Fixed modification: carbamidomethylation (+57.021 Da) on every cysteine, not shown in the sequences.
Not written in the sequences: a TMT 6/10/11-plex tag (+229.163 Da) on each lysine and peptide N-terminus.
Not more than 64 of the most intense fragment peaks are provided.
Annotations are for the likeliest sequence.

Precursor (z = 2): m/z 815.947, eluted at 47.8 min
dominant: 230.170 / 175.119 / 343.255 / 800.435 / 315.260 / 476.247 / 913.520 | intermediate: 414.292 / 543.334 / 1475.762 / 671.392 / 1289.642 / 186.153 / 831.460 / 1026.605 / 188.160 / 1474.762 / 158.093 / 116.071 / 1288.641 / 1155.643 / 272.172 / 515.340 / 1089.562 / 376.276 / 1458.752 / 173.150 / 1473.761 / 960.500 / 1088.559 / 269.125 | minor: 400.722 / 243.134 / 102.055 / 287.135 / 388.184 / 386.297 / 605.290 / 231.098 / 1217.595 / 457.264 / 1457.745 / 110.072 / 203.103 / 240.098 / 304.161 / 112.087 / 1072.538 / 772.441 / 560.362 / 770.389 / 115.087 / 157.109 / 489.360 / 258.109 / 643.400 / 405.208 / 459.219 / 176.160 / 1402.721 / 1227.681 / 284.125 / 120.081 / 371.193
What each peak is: y1 +R 175.119; y2 +E 304.161; y3 +T 405.208; y4 +A 476.247; y5 +E 605.290; y7 +LL 831.460; y8 +E 960.500; y9 +Q 1088.559; y10 +E 1217.595; y11 +A 1288.641; b1 +L 343.255; b2 +A 414.292; b3 +E 543.334; b4 +Q 671.392; b5 +E 800.435; b6 +L 913.520; b7 +L 1026.605; b8 +E 1155.643; y1-H2O 157.109; y1-NH3 158.093; y2-NH3 287.135; y3-NH3 388.184; y4-NH3 459.219; a1 315.260; a2 386.297; a3 515.340; a4 643.400; a5 772.441; internal-TE-CO 203.103; internal-TE 231.098; internal-EQ-H2O 240.098; internal-EL 243.134; internal-EQ 258.109; internal-QEL 371.193; imm. E 102.055; imm. R-NH3 112.087; whole tag 230.170; y9+i 1089.562
Leading candidate: LAEQELLEATER (confident, 99%)
PTMs: only the fixed ones; Elemental formula: C67[13C]4H120N17[15N]O25; Calculated mass: 1629.8777 Da; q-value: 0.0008; Observed mass: 1629.879 Da; Residues the ladder does not order: none

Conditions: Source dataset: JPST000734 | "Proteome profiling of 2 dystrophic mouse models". The biological source of the sample is Mus musculus. The protease used was trypsin. Acquisition: HCD on Q Exactive.